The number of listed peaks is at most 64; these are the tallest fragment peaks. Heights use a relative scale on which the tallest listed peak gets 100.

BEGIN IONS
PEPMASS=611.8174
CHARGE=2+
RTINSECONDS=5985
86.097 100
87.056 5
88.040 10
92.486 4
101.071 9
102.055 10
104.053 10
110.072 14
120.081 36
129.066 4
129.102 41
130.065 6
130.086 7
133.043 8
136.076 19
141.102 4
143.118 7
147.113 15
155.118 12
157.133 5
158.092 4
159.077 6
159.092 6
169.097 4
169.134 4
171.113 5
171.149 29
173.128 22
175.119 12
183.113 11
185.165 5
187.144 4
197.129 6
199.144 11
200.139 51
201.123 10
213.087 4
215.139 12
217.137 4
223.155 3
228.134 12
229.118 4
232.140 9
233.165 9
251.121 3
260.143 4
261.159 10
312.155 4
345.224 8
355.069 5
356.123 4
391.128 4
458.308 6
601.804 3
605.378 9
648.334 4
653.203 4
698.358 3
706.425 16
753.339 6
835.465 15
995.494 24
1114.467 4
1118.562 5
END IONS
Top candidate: NLC(+57.02)ETFLLGR
P(correct): 99%
Next best: none
Theoretical neutral mass: 1221.6176 Da
Precursor error: +2.2 ppm
Explained intensity: 50%
Backbone bonds with an ion: 8 of 9
Protein: Nuclear factor 7, brain (DLA_It00610, E6ZGB9)
Protein positions: 67-76
Observed mass: 1221.620 Da
Ion assignments: 86.10 imm L/I | 87.06 a1 | 102.06 imm E | 120.08 imm F | 133.04 imm C(cam) | 143.12 LG-CO internal | 158.09 y1-NH3 | 171.11 LG internal | 175.12 y1 | 200.14 a2 | 228.13 b2 | 232.14 y2 | 233.17 FL-CO internal | 261.16 FL internal | 345.22 y3 | 391.13 C(+57.02)ET internal | 458.31 y4 | 605.38 y5 | 706.43 y6 | 835.47 y7 | 995.49 y8

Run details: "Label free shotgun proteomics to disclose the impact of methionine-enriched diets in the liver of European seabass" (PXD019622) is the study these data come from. Derived from Dicentrarchus labrax. Sample conditions: material: liver; time: 85 days of feeding. Protease: trypsin. What were the spectra measured on? Q Exactive.